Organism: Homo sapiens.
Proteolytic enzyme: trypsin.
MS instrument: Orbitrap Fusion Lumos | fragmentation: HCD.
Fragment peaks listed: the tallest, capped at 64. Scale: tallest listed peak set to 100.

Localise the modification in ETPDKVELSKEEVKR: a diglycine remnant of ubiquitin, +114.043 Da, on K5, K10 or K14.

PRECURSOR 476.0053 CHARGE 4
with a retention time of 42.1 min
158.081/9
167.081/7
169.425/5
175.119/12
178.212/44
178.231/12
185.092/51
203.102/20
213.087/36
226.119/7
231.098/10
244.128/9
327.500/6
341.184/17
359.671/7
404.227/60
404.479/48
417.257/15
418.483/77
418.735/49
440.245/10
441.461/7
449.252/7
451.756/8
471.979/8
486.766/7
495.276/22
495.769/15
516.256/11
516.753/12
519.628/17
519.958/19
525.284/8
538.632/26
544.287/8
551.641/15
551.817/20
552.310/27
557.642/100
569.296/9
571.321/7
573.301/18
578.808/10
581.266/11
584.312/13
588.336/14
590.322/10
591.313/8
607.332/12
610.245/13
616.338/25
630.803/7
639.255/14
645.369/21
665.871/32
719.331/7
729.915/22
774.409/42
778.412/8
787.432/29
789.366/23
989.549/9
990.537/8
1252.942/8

Evidence: y2 at 417.257, y4 at 645.369 and y5 at 774.409. Fits K14. Does not fit K10. There is a fit between y9++ at 616.338, y10++ at 665.871 and y5 at 774.409 and K14, and none between y9++ at 616.338, y10++ at 665.871 and y5 at 774.409 and K5. Site assignment: K14 (ETPDKVELSKEEVK(gg)R).

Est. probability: 99%
What each peak is:
m/z 175.119: y1
m/z 203.102: a2
m/z 213.087: b2-H2O
m/z 231.098: b2
m/z 341.184: internal-PDK
m/z 417.257: y2
m/z 418.483: y13++++
m/z 418.735: y13++++ M+1
m/z 451.756: y6++
m/z 486.766: y7-NH3++
m/z 495.276: y7++
m/z 525.284: y12+++
m/z 551.817: y8++
m/z 557.642: y13+++
m/z 569.296: internal-PDKVE
m/z 591.313: y14+++
m/z 607.332: y9-H2O++
m/z 616.338: y9++
m/z 645.369: y4
m/z 665.871: y10++
m/z 729.915: y11++
m/z 774.409: y5
m/z 787.432: y12++
m/z 989.549: y7